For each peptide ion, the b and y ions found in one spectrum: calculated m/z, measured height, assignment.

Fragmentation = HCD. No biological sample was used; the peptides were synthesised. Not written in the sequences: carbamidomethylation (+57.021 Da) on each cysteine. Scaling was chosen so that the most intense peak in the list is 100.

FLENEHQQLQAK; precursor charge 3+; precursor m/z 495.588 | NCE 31
147.113  76.0 (y1+)
173.608  1.6 (y3++)
218.150  61.3 (y2+)
261.160  31.5 (b2+)
346.208  23.1 (y3+)
390.202  0.8 (b3+)
426.738  29.6 (y7++)
459.293  32.1 (y4+)
491.259  10.4 (y8++)
504.245  3.3 (b4+)
548.281  30.6 (y9++)
587.351  14.6 (y5+)
612.802  82.6 (y10++)
634.307  0.7 (b10++)
669.344  100.0 (y11++)
715.410  38.8 (y6+)
852.469  28.9 (y7+)
981.511  3.9 (y8+)
1095.554  5.9 (y9+)
1139.548  0.9 (b9+)
1224.597  3.8 (y10+)

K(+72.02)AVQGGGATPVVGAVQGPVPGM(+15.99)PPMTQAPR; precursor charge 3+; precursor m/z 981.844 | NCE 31
172.108  0.7 (y3++)
175.119  22.4 (y1+)
236.137  1.7 (y4++)
272.160  47.3 (b2+)
343.209  20.7 (y3+)
371.229  21.9 (b3+)
400.708  8.4 (y7++)
421.722  1.6 (b9++)
449.234  46.6 (y8++)
470.248  10.0 (b10++)
471.267  5.8 (y4+)
499.287  13.1 (b4+)
519.783  12.9 (b11++)
522.752  0.9 (y9++)
556.309  4.2 (b5+)
569.317  21.0 (b12++)
572.315  15.9 (y5+)
597.828  17.6 (b13++)
599.789  53.7 (y11++)
613.330  4.1 (b6+)
633.346  4.1 (b14++)
649.323  0.6 (y12++)
670.352  2.3 (b7+)
697.850  5.6 (y13++)
703.356  4.4 (y6+)
726.360  6.6 (y14++)
741.389  12.5 (b8+)
746.910  0.7 (b16++)
775.420  6.3 (b17++)
800.408  16.9 (y7+)
839.924  1.0 (y16++)
842.437  32.3 (b9+)
897.461  100.0 (y8+)
903.953  1.0 (y18++)
939.489  6.4 (b10+)
950.518  0.4 (b21++)
953.487  0.5 (y19++)
1038.558  21.4 (b11+)
1044.496  1.0 (y9+)
1051.548  3.3 (y21++)
1072.562  1.0 (b23++)
1101.518  4.1 (y10+)
1137.626  15.5 (b12+)
1194.648  0.7 (b13+)
1198.571  64.1 (y11+)
1265.685  7.0 (b14+)
1297.639  0.7 (y12+)
1364.753  3.7 (b15+)
1394.692  10.9 (y13+)
1451.713  9.8 (y14+)
1492.812  0.6 (b16+)
1579.772  3.6 (y15+)
1745.954  1.9 (b19+)

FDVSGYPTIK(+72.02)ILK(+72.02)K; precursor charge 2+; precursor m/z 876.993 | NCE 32
147.113  4.3 (y1+)
263.103  24.2 (b2+)
347.229  10.5 (y2+)
362.171  25.3 (b3+)
460.313  20.8 (y3+)
506.225  19.2 (b5+)
542.852  15.4 (y8++)
573.397  27.2 (y4+)
773.513  13.4 (y5+)
886.597  20.4 (y6+)
1084.698  100.0 (y8+)
1391.814  15.6 (y11+)

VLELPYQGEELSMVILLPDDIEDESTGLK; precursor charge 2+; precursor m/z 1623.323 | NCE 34
213.160  18.4 (b2+)
342.202  19.2 (b3+)
505.298  16.7 (y5+)
634.341  24.1 (y6+)
749.368  13.2 (y7+)
991.494  12.0 (y9+)
1106.521  15.1 (y10+)
1318.601  100.0 (y12+)
1431.685  32.2 (y13+)
1544.769  16.8 (y14+)
1657.853  14.9 (y15+)

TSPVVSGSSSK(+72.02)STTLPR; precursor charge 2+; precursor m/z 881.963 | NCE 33
175.119  12.3 (y1+)
189.087  5.1 (b2+)
272.172  25.3 (y2+)
286.140  7.2 (b3+)
385.208  19.2 (b4+)
385.256  7.5 (y3+)
484.277  2.8 (b5+)
486.303  3.4 (y4+)
587.351  5.2 (y5+)
674.383  11.8 (y6+)
787.923  8.5 (y15++)
874.499  6.3 (y7+)
961.531  11.4 (y8+)
1048.563  19.1 (y9+)
1135.595  12.2 (y10+)
1192.617  45.9 (y11+)
1279.649  100.0 (y12+)
1378.717  53.8 (y13+)
1477.786  7.0 (y14+)
1574.838  4.9 (y15+)

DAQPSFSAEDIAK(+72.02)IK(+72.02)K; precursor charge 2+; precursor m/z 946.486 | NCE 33
147.113  18.5 (y1+)
187.071  78.7 (b2+)
315.130  37.5 (b3+)
347.229  100.0 (y2+)
412.183  5.2 (b4+)
460.313  60.3 (y3+)
499.215  2.2 (b5+)
580.332  1.6 (y9++)
623.848  1.9 (y10++)
646.283  3.1 (b6+)
660.429  56.0 (y4+)
697.382  1.7 (y11++)
731.466  69.3 (y5+)
733.315  2.8 (b7+)
789.425  36.1 (y13++)
844.550  44.6 (y6+)
959.577  45.4 (y7+)
1088.620  54.9 (y8+)
1159.657  65.7 (y9+)
1161.506  1.6 (b11+)
1246.689  92.8 (y10+)
1393.757  44.4 (y11+)
1480.789  39.7 (y12+)
1577.842  99.8 (y13+)

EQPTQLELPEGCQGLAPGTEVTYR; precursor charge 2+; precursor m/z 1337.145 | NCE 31
175.119  12.4 (y1+)
258.108  8.1 (b2+)
338.182  5.8 (y2+)
439.230  12.9 (y3+)
456.209  11.9 (b4+)
538.298  3.1 (y4+)
584.267  5.5 (b5+)
697.352  10.3 (b6+)
768.389  1.9 (y6+)
825.410  3.1 (y7+)
826.394  17.1 (b7+)
867.909  2.8 (y16++)
922.463  100.0 (y8+)
924.451  6.0 (y17++)
939.478  17.5 (b8+)
993.500  32.5 (y9+)
1036.531  0.3 (b9+)
1106.584  3.5 (y10+)
1163.605  11.7 (y11+)
1208.594  4.8 (y22++)
1291.664  0.6 (y12+)
1382.626  0.6 (b12+)
1451.695  3.5 (y13+)
1508.716  4.7 (y14+)
1637.759  3.8 (y15+)
1734.812  56.1 (y16+)
1751.827  2.4 (b16+)
1847.896  7.9 (y17+)
1848.880  3.4 (b17+)
1976.938  5.7 (y18+)

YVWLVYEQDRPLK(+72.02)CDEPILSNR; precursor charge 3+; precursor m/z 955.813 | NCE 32
175.119  14.9 (y1+)
263.139  41.3 (b2+)
289.162  2.0 (y2+)
350.211  1.3 (y6++)
376.194  20.0 (y3+)
449.218  74.0 (b3+)
472.246  2.4 (y8++)
489.278  5.9 (y4+)
562.302  46.6 (b4+)
602.362  1.1 (y5+)
661.371  3.2 (b5+)
699.415  29.2 (y6+)
708.861  1.3 (y11++)
725.362  1.9 (b11++)
824.434  1.8 (b6+)
828.457  35.6 (y7+)
943.484  4.0 (y8+)
953.477  0.6 (b7+)
1103.034  1.9 (y17++)
1132.538  100.0 (b17++)
1196.562  1.1 (b9+)
1302.150  1.6 (y20++)
1303.631  0.5 (y10+)
1352.663  6.9 (b10+)